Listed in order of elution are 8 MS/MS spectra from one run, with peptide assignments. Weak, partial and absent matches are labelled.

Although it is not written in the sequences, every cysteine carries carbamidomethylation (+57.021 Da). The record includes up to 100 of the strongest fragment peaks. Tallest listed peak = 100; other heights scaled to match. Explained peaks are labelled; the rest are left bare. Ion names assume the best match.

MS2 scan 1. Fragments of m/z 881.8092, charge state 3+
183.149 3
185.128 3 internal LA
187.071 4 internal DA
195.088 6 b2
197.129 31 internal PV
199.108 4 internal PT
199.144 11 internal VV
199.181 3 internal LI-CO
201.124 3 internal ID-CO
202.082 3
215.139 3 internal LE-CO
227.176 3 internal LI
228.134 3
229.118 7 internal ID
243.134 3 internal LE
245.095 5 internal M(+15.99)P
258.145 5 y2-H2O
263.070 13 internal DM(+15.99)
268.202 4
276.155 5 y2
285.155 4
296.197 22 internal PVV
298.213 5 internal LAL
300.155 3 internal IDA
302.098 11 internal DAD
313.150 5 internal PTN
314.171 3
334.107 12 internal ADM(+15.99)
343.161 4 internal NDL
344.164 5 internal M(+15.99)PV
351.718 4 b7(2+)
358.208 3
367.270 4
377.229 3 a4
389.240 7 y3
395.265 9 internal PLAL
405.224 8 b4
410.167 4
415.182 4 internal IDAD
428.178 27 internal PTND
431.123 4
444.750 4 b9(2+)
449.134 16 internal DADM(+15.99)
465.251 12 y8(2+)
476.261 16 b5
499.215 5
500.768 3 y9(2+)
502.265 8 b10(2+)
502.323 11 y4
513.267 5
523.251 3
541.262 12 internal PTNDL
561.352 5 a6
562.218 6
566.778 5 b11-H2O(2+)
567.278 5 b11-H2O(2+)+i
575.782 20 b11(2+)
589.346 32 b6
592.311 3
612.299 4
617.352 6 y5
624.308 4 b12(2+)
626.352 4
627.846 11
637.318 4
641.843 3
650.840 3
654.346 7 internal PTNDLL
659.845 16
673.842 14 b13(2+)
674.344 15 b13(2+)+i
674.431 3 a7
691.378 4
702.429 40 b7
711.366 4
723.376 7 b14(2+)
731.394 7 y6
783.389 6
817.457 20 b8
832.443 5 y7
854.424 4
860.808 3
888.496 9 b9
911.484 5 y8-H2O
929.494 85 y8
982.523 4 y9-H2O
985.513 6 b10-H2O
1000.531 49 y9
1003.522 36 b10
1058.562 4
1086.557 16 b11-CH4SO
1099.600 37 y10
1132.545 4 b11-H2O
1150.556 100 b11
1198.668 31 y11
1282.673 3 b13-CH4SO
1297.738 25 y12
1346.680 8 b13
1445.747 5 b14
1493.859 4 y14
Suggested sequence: HGPLALIDADM(+15.99)PVVVVAPTNDLLEK, 99%
Bond coverage: 21 of 24 | Stretches of unproven order: H1-G2, P3-L4, E24-K25

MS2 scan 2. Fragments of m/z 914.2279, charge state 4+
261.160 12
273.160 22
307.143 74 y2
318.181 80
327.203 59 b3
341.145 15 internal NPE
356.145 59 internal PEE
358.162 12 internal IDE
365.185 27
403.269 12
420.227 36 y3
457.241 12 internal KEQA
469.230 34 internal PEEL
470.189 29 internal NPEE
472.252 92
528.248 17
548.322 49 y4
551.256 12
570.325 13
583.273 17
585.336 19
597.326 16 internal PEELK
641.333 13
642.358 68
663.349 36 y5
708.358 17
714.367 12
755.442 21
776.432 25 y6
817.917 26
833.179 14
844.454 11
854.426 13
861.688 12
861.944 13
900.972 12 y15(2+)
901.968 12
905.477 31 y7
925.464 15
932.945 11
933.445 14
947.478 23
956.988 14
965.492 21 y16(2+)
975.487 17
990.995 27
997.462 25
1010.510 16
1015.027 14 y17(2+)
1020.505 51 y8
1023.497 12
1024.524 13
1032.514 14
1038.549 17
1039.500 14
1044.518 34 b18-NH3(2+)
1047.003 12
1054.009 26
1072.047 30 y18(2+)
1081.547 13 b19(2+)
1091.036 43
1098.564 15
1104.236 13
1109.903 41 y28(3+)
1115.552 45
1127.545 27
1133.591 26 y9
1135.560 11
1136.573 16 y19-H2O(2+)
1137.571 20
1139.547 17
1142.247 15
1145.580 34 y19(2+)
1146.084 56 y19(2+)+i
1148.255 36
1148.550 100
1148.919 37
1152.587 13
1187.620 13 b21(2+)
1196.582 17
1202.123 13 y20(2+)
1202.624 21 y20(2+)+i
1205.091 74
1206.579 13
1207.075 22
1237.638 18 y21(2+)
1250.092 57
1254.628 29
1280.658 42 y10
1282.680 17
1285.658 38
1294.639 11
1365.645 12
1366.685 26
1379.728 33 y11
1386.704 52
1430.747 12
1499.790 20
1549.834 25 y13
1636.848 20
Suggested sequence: LVNPEELKEQAIFNVENHGIVFIDEIDKICK, 99%
Bond coverage: 20 of 30 | Stretches of unproven order: L1-N3, P4-Q10, N17-H18, C30-K31
Another precursor seems to contribute: LESGTFLEDDLRPYYSDVLYSMK (3+), giving 365.19 y3, 528.25 y4, 641.33 y5, 1365.65 y11

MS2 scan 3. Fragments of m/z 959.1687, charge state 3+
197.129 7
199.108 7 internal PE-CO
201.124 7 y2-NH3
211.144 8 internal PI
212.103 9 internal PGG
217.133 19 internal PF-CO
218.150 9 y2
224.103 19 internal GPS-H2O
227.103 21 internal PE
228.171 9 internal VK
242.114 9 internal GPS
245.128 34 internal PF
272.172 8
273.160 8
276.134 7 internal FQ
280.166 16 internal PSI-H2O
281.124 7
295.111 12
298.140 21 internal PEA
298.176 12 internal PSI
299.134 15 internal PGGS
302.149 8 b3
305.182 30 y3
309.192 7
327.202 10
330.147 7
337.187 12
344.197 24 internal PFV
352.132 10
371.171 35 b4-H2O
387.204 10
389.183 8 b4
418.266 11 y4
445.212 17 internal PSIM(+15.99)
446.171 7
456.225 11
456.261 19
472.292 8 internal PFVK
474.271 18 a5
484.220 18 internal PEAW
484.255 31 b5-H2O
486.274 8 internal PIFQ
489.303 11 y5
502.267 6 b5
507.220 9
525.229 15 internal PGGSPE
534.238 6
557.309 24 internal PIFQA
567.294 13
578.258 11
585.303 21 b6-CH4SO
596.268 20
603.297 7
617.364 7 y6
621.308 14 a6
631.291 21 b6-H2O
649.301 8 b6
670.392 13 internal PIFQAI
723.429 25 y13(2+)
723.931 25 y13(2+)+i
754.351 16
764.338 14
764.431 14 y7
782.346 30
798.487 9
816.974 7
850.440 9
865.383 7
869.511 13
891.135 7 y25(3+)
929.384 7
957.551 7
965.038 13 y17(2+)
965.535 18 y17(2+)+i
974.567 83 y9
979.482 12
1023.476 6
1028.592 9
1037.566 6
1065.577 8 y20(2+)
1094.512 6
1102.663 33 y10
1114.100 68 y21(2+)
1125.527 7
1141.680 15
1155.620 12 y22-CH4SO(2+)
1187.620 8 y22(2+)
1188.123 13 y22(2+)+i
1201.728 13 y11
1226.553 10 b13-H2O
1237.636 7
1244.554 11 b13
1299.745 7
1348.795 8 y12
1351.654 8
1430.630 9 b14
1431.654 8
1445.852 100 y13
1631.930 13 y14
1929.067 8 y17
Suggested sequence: FGPSIM(+15.99)PGGSPEAWPFVKPIFQAISAK, 98%
Bond coverage: 19 of 26 | Stretches of unproven order: F1-G2, G8-S10, P11-A13, P19-I20, A26-K27

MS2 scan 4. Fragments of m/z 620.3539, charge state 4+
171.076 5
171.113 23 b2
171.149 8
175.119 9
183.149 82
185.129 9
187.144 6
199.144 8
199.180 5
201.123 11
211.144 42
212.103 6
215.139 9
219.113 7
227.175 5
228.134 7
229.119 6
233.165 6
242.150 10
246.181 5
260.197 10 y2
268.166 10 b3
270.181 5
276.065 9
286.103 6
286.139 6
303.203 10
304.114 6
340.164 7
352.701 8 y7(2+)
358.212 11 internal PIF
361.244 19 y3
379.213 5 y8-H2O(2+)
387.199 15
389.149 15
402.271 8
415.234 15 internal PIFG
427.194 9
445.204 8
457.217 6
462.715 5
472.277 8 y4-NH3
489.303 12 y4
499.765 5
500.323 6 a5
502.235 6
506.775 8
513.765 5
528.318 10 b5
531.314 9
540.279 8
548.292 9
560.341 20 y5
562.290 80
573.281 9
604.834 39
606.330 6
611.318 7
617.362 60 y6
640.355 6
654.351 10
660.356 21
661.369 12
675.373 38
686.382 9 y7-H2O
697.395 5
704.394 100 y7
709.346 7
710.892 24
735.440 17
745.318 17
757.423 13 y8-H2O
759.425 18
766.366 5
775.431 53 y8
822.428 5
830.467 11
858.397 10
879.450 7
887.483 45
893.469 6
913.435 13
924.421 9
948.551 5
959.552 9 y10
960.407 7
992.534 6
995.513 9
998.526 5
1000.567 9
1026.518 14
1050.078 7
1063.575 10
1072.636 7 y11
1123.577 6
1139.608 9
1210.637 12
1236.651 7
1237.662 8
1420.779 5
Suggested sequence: GLPIFGICLGHQILALASGAQTIK, 99%
Bond coverage: 12 of 23 | Stretches of unproven order: G1-L2, I4-F5, G6-I13, A15-L16, I23-K24
Another precursor seems to contribute: CDLIADGIIGAVEEVGVK (3+), giving 246.18 y2, 276.07 b2, 303.20 y3, 389.15 b3, 402.27 y4, 502.24 b4, 531.31 y5, 660.36 y6, 745.32 b7, 759.43 y7, 830.47 y8, 858.40 b8, 887.48 y9, 1000.57 y10

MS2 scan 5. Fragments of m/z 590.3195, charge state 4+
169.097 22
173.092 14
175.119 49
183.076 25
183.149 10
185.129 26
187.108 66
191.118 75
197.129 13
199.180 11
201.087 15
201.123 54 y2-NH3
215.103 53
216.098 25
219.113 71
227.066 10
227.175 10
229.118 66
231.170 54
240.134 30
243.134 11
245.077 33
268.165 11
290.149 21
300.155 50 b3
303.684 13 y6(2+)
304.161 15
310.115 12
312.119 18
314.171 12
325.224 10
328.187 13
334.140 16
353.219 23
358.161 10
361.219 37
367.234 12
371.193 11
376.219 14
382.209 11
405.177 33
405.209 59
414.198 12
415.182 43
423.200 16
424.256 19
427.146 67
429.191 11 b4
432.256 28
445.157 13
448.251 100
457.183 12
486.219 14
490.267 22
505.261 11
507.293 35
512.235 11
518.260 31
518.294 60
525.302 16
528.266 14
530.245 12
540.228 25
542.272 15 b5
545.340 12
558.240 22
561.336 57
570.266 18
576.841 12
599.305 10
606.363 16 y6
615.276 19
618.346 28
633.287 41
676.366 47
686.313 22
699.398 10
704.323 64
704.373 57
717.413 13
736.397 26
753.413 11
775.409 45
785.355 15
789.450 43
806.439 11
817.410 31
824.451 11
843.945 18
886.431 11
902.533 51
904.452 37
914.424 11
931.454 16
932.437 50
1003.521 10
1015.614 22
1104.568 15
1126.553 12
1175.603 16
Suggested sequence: EGIELVEPTSGNTGIALAFVAAAK, 60%; other, 40%
Another precursor seems to contribute: FALPAVNVVNTDTINAVLEAASK (4+), giving 219.11 b2, 376.22 y4, 505.26 y5, 618.35 y6, 717.41 y7

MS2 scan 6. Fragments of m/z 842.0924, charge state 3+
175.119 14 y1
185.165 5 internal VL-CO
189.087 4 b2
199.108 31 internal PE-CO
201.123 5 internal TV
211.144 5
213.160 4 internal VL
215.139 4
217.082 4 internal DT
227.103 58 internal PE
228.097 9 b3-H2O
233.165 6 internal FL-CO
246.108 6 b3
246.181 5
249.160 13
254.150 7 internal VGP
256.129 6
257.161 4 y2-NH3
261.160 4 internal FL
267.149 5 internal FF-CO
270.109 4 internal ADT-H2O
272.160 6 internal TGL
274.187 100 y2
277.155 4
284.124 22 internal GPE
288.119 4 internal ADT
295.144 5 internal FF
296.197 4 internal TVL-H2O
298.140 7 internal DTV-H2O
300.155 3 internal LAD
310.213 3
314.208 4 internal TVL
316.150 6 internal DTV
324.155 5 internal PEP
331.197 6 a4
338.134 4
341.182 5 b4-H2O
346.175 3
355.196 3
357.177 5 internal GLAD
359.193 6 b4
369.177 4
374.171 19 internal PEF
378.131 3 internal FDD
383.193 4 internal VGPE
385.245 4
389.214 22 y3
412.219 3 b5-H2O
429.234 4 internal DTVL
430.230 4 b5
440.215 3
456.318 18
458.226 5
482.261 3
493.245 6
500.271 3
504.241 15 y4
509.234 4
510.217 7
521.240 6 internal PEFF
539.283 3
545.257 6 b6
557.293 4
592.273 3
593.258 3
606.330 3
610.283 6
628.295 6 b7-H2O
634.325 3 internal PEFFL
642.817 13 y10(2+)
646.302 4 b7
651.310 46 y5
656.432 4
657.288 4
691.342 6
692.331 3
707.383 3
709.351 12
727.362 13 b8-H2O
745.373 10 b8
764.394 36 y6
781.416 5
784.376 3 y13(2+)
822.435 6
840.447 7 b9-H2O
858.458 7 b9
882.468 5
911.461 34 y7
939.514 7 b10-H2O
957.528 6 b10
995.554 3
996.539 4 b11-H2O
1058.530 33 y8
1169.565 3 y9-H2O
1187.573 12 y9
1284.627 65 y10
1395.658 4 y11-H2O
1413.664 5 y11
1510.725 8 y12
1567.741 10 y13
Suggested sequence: STGLADTVLVGPEPEFFLFDDVR, 99%
Bond coverage: 21 of 22 | Stretches of unproven order: S1-T2

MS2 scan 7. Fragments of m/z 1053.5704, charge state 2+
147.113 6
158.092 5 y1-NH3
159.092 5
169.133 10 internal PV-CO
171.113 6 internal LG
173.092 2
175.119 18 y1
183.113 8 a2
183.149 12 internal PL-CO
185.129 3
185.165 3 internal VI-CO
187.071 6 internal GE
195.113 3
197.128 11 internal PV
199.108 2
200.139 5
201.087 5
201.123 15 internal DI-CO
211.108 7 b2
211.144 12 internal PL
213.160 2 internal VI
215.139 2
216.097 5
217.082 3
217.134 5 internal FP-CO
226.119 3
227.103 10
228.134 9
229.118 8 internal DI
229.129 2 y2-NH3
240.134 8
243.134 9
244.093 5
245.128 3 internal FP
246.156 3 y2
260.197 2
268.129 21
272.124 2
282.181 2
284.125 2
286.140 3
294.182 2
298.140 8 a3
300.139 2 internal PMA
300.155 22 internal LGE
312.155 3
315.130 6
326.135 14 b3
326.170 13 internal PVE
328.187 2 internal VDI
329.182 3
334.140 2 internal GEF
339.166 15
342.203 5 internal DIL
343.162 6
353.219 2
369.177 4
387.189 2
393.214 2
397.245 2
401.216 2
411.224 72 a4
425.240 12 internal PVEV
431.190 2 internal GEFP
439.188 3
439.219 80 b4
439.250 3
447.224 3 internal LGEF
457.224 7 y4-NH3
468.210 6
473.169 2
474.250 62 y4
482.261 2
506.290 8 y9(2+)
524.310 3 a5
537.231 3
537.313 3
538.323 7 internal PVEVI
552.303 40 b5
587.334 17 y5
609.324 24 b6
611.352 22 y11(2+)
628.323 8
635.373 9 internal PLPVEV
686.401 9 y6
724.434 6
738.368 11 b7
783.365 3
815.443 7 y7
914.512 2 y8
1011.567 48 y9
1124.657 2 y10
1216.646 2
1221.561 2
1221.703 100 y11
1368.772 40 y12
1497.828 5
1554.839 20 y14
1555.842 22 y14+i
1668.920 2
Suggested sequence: (-17.03)-QVDILGEFPLPVEVIPMAR, 99%
Bond coverage: 16 of 18 | Stretches of unproven order: Q1-V2, P16-M17

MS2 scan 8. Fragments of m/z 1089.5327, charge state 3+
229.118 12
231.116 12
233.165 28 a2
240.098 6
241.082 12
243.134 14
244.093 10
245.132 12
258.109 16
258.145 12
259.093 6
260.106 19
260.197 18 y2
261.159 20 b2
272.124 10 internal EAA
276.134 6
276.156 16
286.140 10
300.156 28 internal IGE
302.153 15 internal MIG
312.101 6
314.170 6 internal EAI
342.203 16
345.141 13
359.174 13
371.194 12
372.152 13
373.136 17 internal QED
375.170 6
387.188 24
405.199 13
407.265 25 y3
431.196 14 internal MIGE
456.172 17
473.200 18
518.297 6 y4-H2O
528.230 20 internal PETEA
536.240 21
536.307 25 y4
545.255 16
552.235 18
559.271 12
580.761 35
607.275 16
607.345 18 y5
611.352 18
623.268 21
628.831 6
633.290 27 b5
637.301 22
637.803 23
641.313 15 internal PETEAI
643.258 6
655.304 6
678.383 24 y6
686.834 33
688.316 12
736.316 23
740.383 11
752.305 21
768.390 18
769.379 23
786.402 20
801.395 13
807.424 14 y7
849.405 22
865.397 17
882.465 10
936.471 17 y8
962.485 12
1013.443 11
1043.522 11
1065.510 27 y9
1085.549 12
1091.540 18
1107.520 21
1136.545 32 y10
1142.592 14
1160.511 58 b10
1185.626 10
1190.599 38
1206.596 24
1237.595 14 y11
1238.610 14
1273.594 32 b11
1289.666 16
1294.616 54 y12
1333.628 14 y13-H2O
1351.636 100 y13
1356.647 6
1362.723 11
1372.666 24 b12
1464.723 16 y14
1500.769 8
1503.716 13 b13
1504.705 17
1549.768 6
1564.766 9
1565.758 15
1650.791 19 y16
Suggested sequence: LFQEDPETEAIVMIGEIGGTAEEEAAEFIK, 99%
Bond coverage: 20 of 29 | Stretches of unproven order: L1-F2, Q3-D5, P6-A10, G15-E16, I29-K30

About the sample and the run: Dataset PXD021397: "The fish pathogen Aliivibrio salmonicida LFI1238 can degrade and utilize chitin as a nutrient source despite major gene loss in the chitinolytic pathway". The biological material was derived from Aliivibrio salmonicida LFI1238. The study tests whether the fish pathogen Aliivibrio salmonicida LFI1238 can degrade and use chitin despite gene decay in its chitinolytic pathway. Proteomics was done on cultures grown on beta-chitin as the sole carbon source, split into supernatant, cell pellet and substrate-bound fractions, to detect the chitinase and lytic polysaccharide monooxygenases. Sample conditions: strain: LFI1238; medium: minimal medium with 1% beta-chitin as sole carbon source; time: mid-exponential phase. Digest: trypsin. MS instrument: Q Exactive | fragmentation: HCD.